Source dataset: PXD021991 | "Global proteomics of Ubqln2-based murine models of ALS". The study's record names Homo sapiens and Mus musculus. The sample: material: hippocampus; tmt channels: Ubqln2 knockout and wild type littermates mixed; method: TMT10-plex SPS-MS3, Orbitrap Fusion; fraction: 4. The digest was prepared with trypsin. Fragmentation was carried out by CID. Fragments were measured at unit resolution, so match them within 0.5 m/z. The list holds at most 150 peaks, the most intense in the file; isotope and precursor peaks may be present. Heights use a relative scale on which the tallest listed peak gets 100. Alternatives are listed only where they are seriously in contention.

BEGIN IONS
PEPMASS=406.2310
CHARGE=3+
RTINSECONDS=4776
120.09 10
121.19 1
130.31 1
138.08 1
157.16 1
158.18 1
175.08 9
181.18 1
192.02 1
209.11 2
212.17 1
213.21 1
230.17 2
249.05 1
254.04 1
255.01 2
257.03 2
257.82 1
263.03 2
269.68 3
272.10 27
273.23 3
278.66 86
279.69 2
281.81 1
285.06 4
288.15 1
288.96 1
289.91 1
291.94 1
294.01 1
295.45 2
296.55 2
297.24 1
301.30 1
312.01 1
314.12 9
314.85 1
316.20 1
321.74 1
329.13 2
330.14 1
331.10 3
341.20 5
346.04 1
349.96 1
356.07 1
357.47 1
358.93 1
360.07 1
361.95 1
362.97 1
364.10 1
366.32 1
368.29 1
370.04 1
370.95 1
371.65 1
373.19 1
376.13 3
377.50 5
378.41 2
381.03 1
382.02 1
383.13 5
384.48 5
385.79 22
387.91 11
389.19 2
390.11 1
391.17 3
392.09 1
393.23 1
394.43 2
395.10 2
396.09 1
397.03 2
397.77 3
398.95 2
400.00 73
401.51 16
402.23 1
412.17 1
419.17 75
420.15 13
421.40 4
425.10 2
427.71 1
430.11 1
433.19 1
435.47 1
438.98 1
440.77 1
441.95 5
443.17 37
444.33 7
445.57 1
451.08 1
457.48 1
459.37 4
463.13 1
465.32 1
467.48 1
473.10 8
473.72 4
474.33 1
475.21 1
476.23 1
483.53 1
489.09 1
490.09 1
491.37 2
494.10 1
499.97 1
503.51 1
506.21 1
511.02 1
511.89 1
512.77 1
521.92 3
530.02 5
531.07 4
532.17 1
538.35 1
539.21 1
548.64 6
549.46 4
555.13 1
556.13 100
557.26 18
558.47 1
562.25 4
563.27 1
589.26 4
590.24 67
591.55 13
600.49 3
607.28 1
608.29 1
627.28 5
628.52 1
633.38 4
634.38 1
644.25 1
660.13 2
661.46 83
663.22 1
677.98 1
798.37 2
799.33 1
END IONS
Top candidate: [TMT6plex]-VNFAHFPR, very high, 99%
Error: -0.3 ppm | Intensity explained: 73% | Measured neutral mass: 1215.671 Da | Stretches of unproven order: V1-N2
Fragment assignments: 120.09 is imm. F, 175.08 is y(1), 272.10 is y(2), 278.66 is y(4)²⁺, 314.12 is y(5)²⁺, 331.10 is b(4)²⁺, 387.91 is y(6)²⁺, 400.00 is b(5)²⁺, 419.17 is y(3), 420.15 is y(3) iso1, 443.17 is b(2), 444.33 is b(2) iso1, 473.10 is b(6)²⁺, 521.92 is b(7)²⁺, 556.13 is y(4), 557.26 is y(4) iso1, 562.25 is a(3), 590.24 is b(3), 627.28 is y(5), 661.46 is b(4)